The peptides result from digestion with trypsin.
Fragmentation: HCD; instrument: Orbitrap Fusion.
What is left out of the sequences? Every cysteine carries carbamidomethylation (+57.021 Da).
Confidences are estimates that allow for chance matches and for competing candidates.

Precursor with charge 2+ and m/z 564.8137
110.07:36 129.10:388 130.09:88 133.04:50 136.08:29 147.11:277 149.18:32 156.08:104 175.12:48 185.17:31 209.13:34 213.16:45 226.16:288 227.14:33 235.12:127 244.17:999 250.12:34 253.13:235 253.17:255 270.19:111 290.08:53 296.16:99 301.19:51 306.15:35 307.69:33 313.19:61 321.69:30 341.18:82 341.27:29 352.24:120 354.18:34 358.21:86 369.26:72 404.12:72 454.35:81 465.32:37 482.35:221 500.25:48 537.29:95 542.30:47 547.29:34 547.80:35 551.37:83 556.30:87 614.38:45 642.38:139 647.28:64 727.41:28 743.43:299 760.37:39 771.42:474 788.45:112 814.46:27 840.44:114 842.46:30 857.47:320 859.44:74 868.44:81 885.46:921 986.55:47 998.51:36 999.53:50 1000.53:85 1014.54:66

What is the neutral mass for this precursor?
By the relation M = (m/z − 1.00728) × 2, M is 1127.613 Da.

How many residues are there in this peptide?
It has 9 residues.

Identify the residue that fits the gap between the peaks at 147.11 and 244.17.
The spacing comes out at 97.06. That corresponds to proline (P), residue mass 97.05.

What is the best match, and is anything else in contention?
1. IRVICENPK - almost certain

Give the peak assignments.
mz,ion
147.11,y1
244.17,y2
358.21,y3
647.28,y5
760.37,y6
859.44,y7
270.19,b2
369.26,b3
482.35,b4
642.38,b5
321.69,b5++
771.42,b6
885.46,b7
129.10,y1-H2O
130.09,y1-NH3
226.16,y2-H2O
227.14,y2-NH3
341.18,y3-NH3
998.51,y8-NH3
253.17,b2-NH3
352.24,b3-NH3
465.32,b4-NH3
868.44,b7-NH3
341.27,a3
454.35,a4
614.38,a5
743.43,a6
857.47,a7
556.30,precursor-NH3++
185.17,internal VI-CO
213.16,internal VI
290.08,internal CE
404.12,internal CEN
133.04,immonium C(cam)

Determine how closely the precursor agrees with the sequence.
m/z calculated: 564.8133. Resulting error: +0.6 ppm.